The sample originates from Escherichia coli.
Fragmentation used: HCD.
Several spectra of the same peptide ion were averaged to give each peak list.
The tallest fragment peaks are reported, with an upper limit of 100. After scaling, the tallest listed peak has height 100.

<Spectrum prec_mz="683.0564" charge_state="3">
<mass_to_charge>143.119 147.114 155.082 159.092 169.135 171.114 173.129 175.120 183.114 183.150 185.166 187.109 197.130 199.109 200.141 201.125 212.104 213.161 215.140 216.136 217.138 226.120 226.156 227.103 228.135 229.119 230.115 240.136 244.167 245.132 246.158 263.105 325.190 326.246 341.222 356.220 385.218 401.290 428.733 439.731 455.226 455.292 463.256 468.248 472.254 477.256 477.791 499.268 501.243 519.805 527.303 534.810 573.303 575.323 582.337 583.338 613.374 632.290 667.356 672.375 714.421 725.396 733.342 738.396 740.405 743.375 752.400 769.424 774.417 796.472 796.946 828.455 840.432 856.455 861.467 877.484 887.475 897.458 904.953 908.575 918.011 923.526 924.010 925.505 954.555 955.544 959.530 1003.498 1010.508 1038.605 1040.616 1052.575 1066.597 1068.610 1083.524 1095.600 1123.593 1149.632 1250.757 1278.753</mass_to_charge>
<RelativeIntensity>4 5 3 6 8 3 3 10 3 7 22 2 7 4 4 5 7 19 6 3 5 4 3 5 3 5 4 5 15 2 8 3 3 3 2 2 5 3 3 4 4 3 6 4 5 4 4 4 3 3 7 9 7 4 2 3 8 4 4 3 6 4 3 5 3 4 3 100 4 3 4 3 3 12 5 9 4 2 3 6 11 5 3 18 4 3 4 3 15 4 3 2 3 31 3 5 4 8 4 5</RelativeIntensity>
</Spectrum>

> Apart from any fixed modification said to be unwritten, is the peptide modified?
No, nothing to report.

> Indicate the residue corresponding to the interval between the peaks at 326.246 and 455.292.
Taking the difference yields 129.046, in agreement with glutamate (E), residue mass 129.043.

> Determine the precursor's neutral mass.
Taking the proton mass 1.00728 off the m/z and then multiplying by 3 gives 2046.147 Da.

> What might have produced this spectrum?
- LVLELTERNPIPVTPEAR (0.99)

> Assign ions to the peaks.
169.135 (PV-CO internal), 171.114 (TP-CO internal), 173.129 (VT-CO internal), 175.120 (y1+), 183.114 (VT-H2O internal), 185.166 (a2+), 197.130 (PV internal), 199.109 (TP internal), 201.125 (VT internal), 212.104 (NP internal), 213.161 (b2+), 215.140 (LT internal), 227.103 (PE internal), 246.158 (y2+), 325.190 (NPI internal), 326.246 (b3+), 356.220 (LEL internal), 385.218 (y7++), 455.226 (y4-NH3+), 455.292 (b4+), 472.254 (y4+), 477.791 (b8++), 501.243 (TERN internal), 534.810 (b9++), 573.303 (y5+), 583.338 (b10++), 672.375 (y6+), 740.405 (y13++), 752.400 (y7-NH3+), 769.424 (y7+), 796.946 (y14++), 861.467 (y15++), 918.011 (y16++), 1040.616 (a9+), 1068.610 (b9+), 1250.757 (a11+), 1278.753 (b11+)

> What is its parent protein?
Cyclic di-GMP phosphodiesterase PdeL (pdeL, P21514), residues 229 to 246.

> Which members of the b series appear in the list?
b2, b3, b4, b8, b9, b10 and b11.

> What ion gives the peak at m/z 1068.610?
Ion: b9+. m/z: 1068.610. Corresponds to the first 9 residues (LVLELTERN), charge 1+.

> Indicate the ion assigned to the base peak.
m/z 769.424 = y7+; the last 7 residues (PVTPEAR), charge 1+.